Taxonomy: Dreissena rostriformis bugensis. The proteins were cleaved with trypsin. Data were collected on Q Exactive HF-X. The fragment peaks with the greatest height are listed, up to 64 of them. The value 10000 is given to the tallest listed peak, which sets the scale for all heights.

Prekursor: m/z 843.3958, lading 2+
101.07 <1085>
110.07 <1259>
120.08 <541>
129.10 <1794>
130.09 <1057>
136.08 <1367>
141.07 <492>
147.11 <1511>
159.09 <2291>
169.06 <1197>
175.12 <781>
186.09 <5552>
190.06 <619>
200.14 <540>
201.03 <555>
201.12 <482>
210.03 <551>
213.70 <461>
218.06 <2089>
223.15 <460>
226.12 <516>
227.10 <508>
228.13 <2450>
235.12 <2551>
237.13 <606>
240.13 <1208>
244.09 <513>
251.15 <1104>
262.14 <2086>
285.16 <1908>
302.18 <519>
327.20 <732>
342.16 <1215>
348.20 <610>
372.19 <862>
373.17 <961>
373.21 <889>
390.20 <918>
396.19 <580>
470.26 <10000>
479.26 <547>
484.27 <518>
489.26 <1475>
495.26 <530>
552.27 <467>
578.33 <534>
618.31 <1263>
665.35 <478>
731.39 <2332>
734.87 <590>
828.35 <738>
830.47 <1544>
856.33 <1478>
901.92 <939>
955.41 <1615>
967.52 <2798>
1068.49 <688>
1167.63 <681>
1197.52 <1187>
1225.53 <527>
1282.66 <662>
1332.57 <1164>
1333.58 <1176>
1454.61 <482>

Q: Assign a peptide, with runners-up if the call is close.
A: GC(+57.02)WDSIHVIEVQDK (prob. 0.90)

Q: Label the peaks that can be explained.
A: 147.11 -> y1 | 262.14 -> y2 | 390.20 -> y3 | 489.26 -> y4 | 618.31 -> y5 | 731.39 -> y6 | 830.47 -> y7 | 967.52 -> y8 | 484.27 -> y8²⁺ | 1167.63 -> y10 | 1282.66 -> y11 | 734.87 -> y12²⁺ | 218.06 -> b2 | 856.33 -> b7 | 955.41 -> b8 | 1068.49 -> b9 | 1197.52 -> b10 | 129.10 -> y1-H2O | 130.09 -> y1-NH3 | 372.19 -> y3-H2O | 373.17 -> y3-NH3 | 190.06 -> a2 | 828.35 -> a7 | 470.26 -> internal IEVQ | 479.26 -> internal HVIE | 101.07 -> Imm-Q | 110.07 -> Imm-H | 159.09 -> Imm-W

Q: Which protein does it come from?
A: F-actin-capping protein subunit beta (DPMN_120165, A0A9D4GMS8, Dreissena polymorpha), residues 146 to 159.

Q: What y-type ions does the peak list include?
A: y1, y2, y3, y4, y5, y6, y7, y8, y10, y11 and y12.

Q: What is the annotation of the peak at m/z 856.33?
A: Peak at m/z 856.33, assigned b7: the first 7 residues (GCWDSIH), charge 1+.